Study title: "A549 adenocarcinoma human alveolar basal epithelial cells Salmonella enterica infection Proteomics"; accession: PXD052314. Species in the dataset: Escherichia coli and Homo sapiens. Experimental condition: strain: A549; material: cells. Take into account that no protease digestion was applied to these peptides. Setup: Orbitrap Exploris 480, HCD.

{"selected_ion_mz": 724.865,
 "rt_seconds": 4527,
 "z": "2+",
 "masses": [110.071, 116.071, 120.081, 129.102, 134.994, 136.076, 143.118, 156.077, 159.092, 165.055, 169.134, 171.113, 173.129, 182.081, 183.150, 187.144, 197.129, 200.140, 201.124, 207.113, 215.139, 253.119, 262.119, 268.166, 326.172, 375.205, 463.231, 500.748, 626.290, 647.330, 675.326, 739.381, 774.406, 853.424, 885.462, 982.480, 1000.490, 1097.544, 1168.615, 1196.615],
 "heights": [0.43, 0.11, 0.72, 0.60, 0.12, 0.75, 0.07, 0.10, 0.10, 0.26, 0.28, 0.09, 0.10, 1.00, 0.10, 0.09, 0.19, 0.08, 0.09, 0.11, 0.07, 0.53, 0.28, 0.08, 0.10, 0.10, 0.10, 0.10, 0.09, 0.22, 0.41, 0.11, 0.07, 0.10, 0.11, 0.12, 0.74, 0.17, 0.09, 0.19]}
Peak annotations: [(182.081, "y1"), (253.119, "y2"), (774.406, "y7"), (262.119, "b2"), (375.205, "b3"), (675.326, "b5"), (885.462, "b7"), (1000.490, "b8"), (500.748, "b8++"), (1097.544, "b9"), (1196.615, "b10"), (982.480, "b8-H2O"), (647.330, "a5"), (1168.615, "a10"), (143.118, "int. VA-CO"), (169.134, "int. PV-CO"), (171.113, "int. VA"), (197.129, "int. PV"), (268.166, "int. PVA"), (326.172, "int. PLD"), (463.231, "int. HPLD"), (110.071, "imm H"), (120.081, "imm F"), (136.076, "imm Y")]
Interpretation: FNIYHPLDPVAY (near certain, 99%)
Mods: none
Molecular formula: C71H97N15O18
Calculated mass: 1447.7136 Da
Intensity explained: 76%
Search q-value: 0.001
Source protein: SEC23-interacting protein (SEC23IP, Q9Y6Y8)
Organism: Homo sapiens
Order not fixed by the main ion series: F1-N2, Y4-H5, P6-L7